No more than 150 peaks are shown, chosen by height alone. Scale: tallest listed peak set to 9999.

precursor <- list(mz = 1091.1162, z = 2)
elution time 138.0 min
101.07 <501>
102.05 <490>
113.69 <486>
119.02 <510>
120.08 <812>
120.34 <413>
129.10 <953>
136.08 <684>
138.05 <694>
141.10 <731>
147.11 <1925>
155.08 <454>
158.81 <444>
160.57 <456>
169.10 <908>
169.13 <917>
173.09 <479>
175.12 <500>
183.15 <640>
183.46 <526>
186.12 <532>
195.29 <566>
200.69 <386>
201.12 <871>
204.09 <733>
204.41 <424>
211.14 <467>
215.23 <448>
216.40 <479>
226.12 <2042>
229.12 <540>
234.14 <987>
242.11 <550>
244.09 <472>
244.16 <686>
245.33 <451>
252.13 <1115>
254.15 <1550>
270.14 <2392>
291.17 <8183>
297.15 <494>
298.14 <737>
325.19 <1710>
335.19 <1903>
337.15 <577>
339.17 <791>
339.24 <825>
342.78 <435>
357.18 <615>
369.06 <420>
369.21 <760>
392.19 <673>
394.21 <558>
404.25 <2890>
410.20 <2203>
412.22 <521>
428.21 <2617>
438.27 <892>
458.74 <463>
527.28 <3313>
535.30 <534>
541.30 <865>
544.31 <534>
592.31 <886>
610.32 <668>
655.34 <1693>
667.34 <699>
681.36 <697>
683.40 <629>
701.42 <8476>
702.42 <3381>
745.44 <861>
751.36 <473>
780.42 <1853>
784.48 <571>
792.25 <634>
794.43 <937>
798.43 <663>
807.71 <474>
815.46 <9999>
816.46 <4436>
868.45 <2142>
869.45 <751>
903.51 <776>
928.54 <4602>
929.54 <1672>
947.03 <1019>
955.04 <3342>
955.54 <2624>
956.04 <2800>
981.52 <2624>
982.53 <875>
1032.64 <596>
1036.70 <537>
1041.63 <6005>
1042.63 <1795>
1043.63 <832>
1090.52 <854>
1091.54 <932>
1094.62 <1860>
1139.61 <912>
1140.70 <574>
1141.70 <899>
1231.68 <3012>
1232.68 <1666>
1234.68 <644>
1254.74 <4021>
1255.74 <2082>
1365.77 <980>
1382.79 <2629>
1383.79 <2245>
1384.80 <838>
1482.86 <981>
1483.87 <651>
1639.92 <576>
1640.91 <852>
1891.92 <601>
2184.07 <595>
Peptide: ASIPATSAVQNVLINPSLIGSK via the M+1 peak [strong]
PTMs: none
Formula: C96H166N26O31
Monoisotopic mass: 2179.2212 Da
Explained intensity: 66%
Order not shown by the fragments: A1-I3, A5-T6, S7-V9, P16-L18
Peak identities: immonium Q at 101.07; y1-H2O at 129.10; internal PA-CO at 141.10; y1 at 147.11; internal AT-H2O at 155.08; internal PA at 169.10; internal AT at 173.09; internal IP-CO at 183.15; internal SI at 201.12; internal IP at 211.14; y2 at 234.14; a3 at 244.16; internal PAT-H2O at 252.13; b3-H2O at 254.15; internal PAT at 270.14; y3 at 291.17; internal INP at 325.19; internal PATS at 357.18; b4 at 369.21; y4 at 404.25; internal INPS at 412.22; internal PATSA at 428.21; internal LINP at 438.27; internal PATSAV at 527.28; b6 at 541.30; b7-H2O at 610.32; b8-H2O at 681.36; y7-H2O at 683.40; y7 at 701.42; y7 M+1 at 702.42; b9-H2O at 780.42; b9 at 798.43; y8 at 815.46; y8 M+1 at 816.46; y9 at 928.54; y9 M+1 at 929.54; y19++ at 955.04; y19++ M+1 at 955.54; y19++ M+2 at 956.04; y10 at 1041.63; y10 M+1 at 1042.63; y10 M+2 at 1043.63; b12 at 1139.61; y11 at 1140.70; b13-H2O at 1234.68; y12 at 1254.74; y12 M+1 at 1255.74; b14 at 1365.77; y13 at 1382.79; y13 M+1 at 1383.79; y13 M+2 at 1384.80

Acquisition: Taxonomy: Homo sapiens. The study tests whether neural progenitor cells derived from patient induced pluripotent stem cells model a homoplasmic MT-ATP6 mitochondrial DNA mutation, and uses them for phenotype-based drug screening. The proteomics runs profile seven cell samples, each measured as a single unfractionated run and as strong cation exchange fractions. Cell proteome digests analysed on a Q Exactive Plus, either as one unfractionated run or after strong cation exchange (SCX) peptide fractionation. Conditions of this sample: method: strong cation exchange fractionation; extract: strong cation exchange peptide fraction; fraction: SCX fraction 3. The peptides result from digestion with trypsin. Acquired with HCD fragmentation.